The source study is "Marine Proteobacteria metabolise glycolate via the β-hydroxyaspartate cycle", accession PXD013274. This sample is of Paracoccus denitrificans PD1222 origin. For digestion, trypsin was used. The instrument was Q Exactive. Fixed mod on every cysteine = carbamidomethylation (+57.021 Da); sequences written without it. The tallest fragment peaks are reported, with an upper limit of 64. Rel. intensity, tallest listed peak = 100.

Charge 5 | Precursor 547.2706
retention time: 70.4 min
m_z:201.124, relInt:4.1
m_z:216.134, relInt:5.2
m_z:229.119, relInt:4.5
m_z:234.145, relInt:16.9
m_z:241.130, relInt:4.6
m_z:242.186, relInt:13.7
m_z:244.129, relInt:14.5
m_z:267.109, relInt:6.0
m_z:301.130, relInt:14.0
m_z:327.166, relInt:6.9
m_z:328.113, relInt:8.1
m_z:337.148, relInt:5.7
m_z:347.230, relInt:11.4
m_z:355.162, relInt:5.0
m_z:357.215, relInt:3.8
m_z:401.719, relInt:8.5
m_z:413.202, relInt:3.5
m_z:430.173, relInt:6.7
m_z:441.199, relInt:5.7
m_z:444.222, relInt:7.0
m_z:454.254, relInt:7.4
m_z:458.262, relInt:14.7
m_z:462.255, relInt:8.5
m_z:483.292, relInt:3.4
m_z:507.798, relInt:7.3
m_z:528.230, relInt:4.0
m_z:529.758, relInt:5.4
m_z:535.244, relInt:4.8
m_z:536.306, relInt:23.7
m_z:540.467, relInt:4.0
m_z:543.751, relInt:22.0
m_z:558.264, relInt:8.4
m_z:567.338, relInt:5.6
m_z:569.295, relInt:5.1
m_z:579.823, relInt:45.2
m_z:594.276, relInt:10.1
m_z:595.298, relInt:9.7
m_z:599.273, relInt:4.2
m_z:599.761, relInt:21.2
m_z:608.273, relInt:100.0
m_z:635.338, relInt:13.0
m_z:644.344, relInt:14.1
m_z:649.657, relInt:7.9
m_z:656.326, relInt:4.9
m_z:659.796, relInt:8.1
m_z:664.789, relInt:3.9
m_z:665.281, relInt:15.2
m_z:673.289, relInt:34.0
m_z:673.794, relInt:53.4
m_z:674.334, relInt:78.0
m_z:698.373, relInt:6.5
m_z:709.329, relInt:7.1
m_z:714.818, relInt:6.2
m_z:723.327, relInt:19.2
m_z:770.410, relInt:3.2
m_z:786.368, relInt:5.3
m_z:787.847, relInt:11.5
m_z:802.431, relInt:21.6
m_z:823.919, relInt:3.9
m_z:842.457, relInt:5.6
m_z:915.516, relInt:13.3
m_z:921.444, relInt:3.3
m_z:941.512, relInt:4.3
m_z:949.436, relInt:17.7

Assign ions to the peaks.
234.145 is y2+ +SK, 347.230 is y3+ +L, 462.255 is y4+ +D, 674.334 is y6+ +PD, 802.431 is y7+ +K, 401.719 is y7++, 915.516 is y8+ +I, 458.262 is y8++, 507.798 is y9++ +V, 536.306 is y10++ +G, 579.823 is y11++ +S, 644.344 is y12++ +E, 823.919 is y15++ +EMV, 595.298 is y16+++ +H, 649.657 is y17+++ +Y, 444.222 is b4+, 558.264 is b5+ +N, 673.289 is b6+ +D, 337.148 is b6++, 786.368 is b7+ +L, 949.436 is b8+ +Y, 543.751 is b9++ +H, 608.273 is b10++ +E, 673.794 is b11++ +M, 723.327 is b12++ +V, 787.847 is b13++ +E, 216.134 is y2-H2O+, 656.326 is y6-H2O+, 635.338 is y12-H2O++, 241.130 is b2-NH3+, 535.244 is b9-NH3++, 599.273 is b10-H2O++, 599.761 is b10-NH3++, 664.789 is b11-H2O++, 665.281 is b11-NH3++, 714.818 is b12-NH3++, 921.444 is a8+, 201.124 is internal LS, 229.119 is internal DL, 242.186 is internal IK, 244.129 is internal SGV, 267.109 is internal HE, 301.130 is internal YH, 328.113 is internal PDD, 357.215 is internal SGVI, 430.173 is internal YHE, 441.199 is internal PDDL, 528.230 is internal PDDLS

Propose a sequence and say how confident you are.
TREGNDLYHEMVESGVIKPDDLSK (confidence 0.99)